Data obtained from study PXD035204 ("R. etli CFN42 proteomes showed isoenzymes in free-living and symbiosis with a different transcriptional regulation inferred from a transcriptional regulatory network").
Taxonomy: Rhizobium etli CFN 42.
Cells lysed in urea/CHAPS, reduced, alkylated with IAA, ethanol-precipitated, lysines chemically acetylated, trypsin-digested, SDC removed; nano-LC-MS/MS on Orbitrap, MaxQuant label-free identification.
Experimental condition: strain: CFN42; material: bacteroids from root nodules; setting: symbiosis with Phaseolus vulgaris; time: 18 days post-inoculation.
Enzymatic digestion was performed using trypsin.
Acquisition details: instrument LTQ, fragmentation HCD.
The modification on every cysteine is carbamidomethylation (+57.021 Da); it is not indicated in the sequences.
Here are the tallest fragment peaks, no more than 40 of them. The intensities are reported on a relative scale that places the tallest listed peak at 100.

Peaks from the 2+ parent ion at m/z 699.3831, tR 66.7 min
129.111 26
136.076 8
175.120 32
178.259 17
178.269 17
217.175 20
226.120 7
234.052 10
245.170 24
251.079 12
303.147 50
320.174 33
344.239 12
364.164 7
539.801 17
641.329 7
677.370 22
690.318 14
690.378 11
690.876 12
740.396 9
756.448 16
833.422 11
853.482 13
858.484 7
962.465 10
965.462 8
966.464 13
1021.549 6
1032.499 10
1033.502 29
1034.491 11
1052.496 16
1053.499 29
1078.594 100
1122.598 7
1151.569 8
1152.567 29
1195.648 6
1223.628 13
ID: YRPQLVTYTTR (99%)
PTMs: none
Molecular formula: C63H100N18O18
Theoretical neutral mass: 1396.7463 Da
Precursor error: +3.8 ppm
Matched intensity: 45%
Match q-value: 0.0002
Protein: Hypothetical conserved protein (RHE_CH01077, Q2KBA1)
Organism: Rhizobium etli
Measured neutral mass: 1396.752 Da
Order not fixed by the main ion series: Y1-R2, P3-Q4
Assignments:
175.120  y1
641.329  y5
740.396  y6
853.482  y7
1078.594  y9
539.801  y9^2
320.174  b2
858.484  b7
1021.549  b8
1122.598  b9
303.147  b2-17
690.378  precursor-18^2
690.876  precursor-17^2
226.120  internal PQ
136.076  Imm-Y